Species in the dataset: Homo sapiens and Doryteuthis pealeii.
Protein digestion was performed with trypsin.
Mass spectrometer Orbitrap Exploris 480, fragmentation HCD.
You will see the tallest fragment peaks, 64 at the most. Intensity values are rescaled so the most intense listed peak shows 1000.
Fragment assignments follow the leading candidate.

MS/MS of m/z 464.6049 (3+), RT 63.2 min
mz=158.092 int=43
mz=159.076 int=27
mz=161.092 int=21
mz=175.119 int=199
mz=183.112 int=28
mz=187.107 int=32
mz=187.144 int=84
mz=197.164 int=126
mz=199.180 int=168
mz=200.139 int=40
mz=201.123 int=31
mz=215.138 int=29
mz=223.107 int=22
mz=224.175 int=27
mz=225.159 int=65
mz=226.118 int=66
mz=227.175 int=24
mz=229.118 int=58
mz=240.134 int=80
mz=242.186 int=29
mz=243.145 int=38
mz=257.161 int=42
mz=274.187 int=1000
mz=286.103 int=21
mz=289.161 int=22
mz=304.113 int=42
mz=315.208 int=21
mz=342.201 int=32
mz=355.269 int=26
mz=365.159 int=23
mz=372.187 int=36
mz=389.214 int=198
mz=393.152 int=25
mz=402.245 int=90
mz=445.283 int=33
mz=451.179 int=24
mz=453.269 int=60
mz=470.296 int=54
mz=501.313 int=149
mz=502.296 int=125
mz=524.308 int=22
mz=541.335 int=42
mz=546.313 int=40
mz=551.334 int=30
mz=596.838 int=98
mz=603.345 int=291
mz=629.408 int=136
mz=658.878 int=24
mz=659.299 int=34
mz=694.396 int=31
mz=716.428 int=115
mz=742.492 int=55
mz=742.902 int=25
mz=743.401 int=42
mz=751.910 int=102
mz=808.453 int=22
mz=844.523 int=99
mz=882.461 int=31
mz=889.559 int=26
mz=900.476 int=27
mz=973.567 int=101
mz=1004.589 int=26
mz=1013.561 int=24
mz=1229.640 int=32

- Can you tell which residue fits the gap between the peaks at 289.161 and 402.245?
  Gap of 113.084 observed, consistent with residue mass 113.084 for leucine or isoleucine (L/I).

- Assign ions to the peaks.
  158.09 -> y1-NH3 | 175.12 -> y1 | 183.11 -> b2-NH3 | 200.14 -> b2 | 286.10 -> TSD-H2O internal | 289.16 -> y2 | 304.11 -> TSD internal | 315.21 -> y5++ | 402.25 -> y3 | 445.28 -> y7++ | 451.18 -> TSDF internal | 501.31 -> y4 | 546.31 -> y9++ | 596.84 -> y10++ | 629.41 -> y5 | 742.49 -> y6 | 889.56 -> y7 | 1004.59 -> y8

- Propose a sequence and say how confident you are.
  AKTSDFLKVLNR [99%]